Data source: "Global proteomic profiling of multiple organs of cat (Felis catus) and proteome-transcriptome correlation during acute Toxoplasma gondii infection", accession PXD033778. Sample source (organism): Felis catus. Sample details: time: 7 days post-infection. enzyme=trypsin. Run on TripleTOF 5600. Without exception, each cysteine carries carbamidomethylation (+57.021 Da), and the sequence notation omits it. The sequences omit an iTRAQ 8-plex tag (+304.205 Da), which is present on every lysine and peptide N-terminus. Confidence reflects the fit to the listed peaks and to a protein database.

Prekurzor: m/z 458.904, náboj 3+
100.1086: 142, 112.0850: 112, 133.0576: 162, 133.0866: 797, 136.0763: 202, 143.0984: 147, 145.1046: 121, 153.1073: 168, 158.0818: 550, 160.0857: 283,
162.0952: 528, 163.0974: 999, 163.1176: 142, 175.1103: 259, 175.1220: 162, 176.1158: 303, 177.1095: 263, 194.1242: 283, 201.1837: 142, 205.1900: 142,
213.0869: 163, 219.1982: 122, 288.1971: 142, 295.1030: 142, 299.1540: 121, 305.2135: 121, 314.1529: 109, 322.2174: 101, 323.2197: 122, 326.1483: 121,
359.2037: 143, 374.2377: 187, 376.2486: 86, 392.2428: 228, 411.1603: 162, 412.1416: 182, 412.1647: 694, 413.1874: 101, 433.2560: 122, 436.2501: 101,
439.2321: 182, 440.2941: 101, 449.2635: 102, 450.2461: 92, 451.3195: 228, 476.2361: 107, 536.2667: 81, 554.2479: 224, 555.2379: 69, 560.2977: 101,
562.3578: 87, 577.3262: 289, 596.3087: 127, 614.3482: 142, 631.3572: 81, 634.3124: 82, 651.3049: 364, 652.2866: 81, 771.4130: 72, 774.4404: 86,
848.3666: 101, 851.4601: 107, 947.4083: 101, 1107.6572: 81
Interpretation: SQGFPDTYR
Estimated probability: 90%
Other possibilities: none
Theoretical neutral mass: 1373.6882 Da
Matched intensity: 15%
Backbone bonds with an ion: 6 of 8
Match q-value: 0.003
Source protein: DNA (cytosine-5)-methyltransferase (DNMT1, A0ABI8ASC1)
Protein positions: 1650-1658
Neutral mass: 1373.690 Da
Order not shown by the fragments: Q2-G3, T7-Y8
Assigned peaks:
* 136.0763 = imm. Y
* 175.1220 = y1
* 305.2135 = intact tag
* 392.2428 = b1
* 439.2321 = y3
* 554.2479 = y4
* 560.2977 = b3-NH3
* 577.3262 = b3
* 651.3049 = y5